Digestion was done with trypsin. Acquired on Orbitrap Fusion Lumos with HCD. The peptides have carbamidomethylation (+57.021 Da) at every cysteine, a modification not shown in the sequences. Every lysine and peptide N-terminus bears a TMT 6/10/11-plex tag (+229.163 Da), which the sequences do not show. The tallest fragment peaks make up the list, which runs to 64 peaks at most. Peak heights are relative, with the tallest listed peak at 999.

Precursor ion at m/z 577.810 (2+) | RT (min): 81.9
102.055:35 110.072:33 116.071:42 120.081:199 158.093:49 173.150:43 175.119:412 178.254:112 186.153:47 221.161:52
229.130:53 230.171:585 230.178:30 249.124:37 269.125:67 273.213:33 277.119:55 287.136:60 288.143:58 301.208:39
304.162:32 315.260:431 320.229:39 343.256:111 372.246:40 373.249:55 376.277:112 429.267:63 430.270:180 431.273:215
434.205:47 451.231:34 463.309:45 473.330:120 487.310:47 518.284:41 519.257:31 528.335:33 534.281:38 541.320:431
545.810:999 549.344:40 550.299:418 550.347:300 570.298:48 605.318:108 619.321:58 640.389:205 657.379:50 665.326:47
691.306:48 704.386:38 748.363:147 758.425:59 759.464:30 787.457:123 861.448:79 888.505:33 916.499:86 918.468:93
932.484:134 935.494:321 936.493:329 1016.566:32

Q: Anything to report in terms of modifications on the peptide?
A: Yes, the peptide carries oxidation on M2.

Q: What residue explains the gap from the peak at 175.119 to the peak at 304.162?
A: A residue mass of 129.043, that of glutamate (E), matches the observed gap of 129.043.

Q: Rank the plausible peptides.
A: IM[Oxidation]DVFER - 0.99

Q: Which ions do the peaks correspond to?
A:
175.119: y1
304.162: y2
451.231: y3
550.299: y4
665.326: y5
343.256: b1
605.318: b3
704.386: b4
158.093: y1-NH3
287.136: y2-NH3
434.205: y3-NH3
748.363: y6-CH4SO
541.320: b3-CH4SO
640.389: b4-CH4SO
787.457: b5-CH4SO
916.499: b6-CH4SO
315.260: a1
545.810: prec-CH4SO^2
102.055: Imm-E
120.081: Imm-F
230.171: whole tag

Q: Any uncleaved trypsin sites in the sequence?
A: Zero.